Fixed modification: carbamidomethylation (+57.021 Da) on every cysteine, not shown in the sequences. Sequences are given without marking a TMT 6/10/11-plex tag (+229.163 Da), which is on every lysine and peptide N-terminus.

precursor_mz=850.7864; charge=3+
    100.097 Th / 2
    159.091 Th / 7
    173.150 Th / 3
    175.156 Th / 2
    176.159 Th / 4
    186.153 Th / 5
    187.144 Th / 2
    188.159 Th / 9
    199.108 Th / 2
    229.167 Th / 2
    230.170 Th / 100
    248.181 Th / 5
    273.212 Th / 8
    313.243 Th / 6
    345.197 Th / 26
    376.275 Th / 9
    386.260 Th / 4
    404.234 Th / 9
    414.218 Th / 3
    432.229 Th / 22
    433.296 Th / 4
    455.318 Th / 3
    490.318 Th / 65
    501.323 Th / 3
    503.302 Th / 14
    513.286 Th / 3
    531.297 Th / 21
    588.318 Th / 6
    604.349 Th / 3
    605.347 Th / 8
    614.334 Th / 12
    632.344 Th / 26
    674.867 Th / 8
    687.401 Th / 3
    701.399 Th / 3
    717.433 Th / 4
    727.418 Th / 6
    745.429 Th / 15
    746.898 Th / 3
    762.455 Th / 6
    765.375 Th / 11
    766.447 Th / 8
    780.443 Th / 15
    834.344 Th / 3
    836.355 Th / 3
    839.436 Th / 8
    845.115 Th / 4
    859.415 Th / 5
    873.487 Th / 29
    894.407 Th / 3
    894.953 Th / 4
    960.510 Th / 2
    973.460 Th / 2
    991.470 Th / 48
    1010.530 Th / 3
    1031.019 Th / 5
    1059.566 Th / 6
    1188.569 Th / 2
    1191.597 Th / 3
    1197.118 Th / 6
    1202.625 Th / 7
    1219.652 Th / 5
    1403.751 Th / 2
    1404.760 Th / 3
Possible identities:
1. DSVTLQWE(+14.02)KPECDGGK	90%
Modifications: methylation on E8; Formula: C103[13C]12H183N24[15N]3O35S; Calculated monoisotopic mass: 2549.3404 Da; Protein: Titin (Ttn, A2ASS6); Protein positions: 32234-32249; Neutral mass: 2549.337 Da; Residues whose order the peaks leave open: P10-E11
Peak annotations:
    100.097 Th / 2 "n/a"
    159.091 Th / 7 "Imm-W"
    173.150 Th / 3 "n/a"
    175.156 Th / 2 "n/a"
    176.159 Th / 4 "n/a"
    186.153 Th / 5 "n/a"
    187.144 Th / 2 "n/a"
    188.159 Th / 9 "n/a"
    199.108 Th / 2 "n/a"
    229.167 Th / 2 "n/a"
    230.170 Th / 100 "cleaved tag"
    248.181 Th / 5 "n/a"
    273.212 Th / 8 "n/a"
    313.243 Th / 6 "n/a"
    345.197 Th / 26 "b1"
    376.275 Th / 9 "y1"
    386.260 Th / 4 "n/a"
    404.234 Th / 9 "a2"
    414.218 Th / 3 "b2-H2O"
    432.229 Th / 22 "b2"
    433.296 Th / 4 "y2"
    455.318 Th / 3 "KP internal"
    490.318 Th / 65 "y3"
    501.323 Th / 3 "E(+14.02)K internal"
    503.302 Th / 14 "a3"
    513.286 Th / 3 "b3-H2O"
    531.297 Th / 21 "b3"
    588.318 Th / 6 "y4-NH3"
    604.349 Th / 3 "a4"
    605.347 Th / 8 "y4"
    614.334 Th / 12 "b4-H2O"
    632.344 Th / 26 "b4"
    674.867 Th / 8 "y8^2"
    687.401 Th / 3 "WE(+14.02)K internal"
    701.399 Th / 3 "n/a"
    717.433 Th / 4 "a5"
    727.418 Th / 6 "b5-H2O"
    745.429 Th / 15 "b5"
    746.898 Th / 3 "n/a"
    762.455 Th / 6 "n/a"
    765.375 Th / 11 "y5"
    766.447 Th / 8 "n/a"
    780.443 Th / 15 "b9^2"
    834.344 Th / 3 "n/a"
    836.355 Th / 3 "n/a"
    839.436 Th / 8 "y10^2"
    845.115 Th / 4 "precursor-NH3^3"
    859.415 Th / 5 "n/a"
    873.487 Th / 29 "b6"
    894.407 Th / 3 "n/a"
    894.953 Th / 4 "y11-NH3^2"
    960.510 Th / 2 "n/a"
    973.460 Th / 2 "y7-H2O"
    991.470 Th / 48 "y7"
    1010.530 Th / 3 "y13^2"
    1031.019 Th / 5 "b13^2"
    1059.566 Th / 6 "b7"
    1188.569 Th / 2 "n/a"
    1191.597 Th / 3 "n/a"
    1197.118 Th / 6 "n/a"
    1202.625 Th / 7 "b8"
    1219.652 Th / 5 "n/a"
    1403.751 Th / 2 "n/a"
    1404.760 Th / 3 "n/a"

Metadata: The sample was sourced from Mus musculus. Sample details: strain: C57BL/6 background; material: tibialis anterior muscle; health: mixed: healthy and Duchenne muscular dystrophy models; multiplexed genotypes: wild type, mdx, mdx52 (3 mice each); fraction: IEF fraction 50. Digestion enzyme: trypsin. MS instrument: Q Exactive | fragmentation: HCD.